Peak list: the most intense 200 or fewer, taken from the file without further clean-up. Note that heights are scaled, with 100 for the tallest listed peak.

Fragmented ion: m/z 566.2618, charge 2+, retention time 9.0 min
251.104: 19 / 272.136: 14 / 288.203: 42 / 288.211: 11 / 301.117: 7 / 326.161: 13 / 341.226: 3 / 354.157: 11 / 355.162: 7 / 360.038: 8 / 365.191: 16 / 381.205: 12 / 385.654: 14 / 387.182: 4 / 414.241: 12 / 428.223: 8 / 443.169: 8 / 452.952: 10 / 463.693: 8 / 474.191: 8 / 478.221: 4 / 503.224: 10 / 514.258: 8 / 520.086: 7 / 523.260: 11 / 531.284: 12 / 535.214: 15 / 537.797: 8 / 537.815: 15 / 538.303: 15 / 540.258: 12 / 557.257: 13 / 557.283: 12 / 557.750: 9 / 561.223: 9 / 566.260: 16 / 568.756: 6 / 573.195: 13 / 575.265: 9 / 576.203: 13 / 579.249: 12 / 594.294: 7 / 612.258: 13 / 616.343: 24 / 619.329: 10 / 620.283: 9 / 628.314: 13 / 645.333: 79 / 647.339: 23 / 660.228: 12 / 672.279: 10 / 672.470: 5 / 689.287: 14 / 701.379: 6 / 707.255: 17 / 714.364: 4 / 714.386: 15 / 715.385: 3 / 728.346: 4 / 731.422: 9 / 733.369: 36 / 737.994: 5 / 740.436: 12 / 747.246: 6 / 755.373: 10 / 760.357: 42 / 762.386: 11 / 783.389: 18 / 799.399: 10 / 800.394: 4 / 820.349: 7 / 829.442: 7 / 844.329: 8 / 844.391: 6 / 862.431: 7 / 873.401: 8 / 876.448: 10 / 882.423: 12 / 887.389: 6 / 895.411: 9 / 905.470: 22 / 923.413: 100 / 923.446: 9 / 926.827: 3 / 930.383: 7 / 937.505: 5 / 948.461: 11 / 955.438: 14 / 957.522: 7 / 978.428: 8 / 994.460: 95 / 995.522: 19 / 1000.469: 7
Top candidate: HAYDNAGDLR - 99%
Modified residues: none; Monoisotopic mass: 1130.5105 Da; Explained intensity: 36%; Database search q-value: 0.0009; Measured neutral mass: 1130.509 Da
Fragment assignments: 288.20 -> y2 | 301.12 -> b5²⁺ | 354.16 -> b3-H2O | 514.26 -> y5-NH3 | 531.28 -> y5 | 557.26 -> p-H2O²⁺ | 557.75 -> p-NH3²⁺ | 566.26 -> p²⁺ | 628.31 -> y6-NH3 | 645.33 -> y6 | 672.28 -> b6 | 760.36 -> y7 | 844.33 -> b8 | 923.41 -> y8 | 994.46 -> y9

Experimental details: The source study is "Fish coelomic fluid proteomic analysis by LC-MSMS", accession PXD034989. The sample was digested using trypsin. The measurements were made on timsTOF Pro.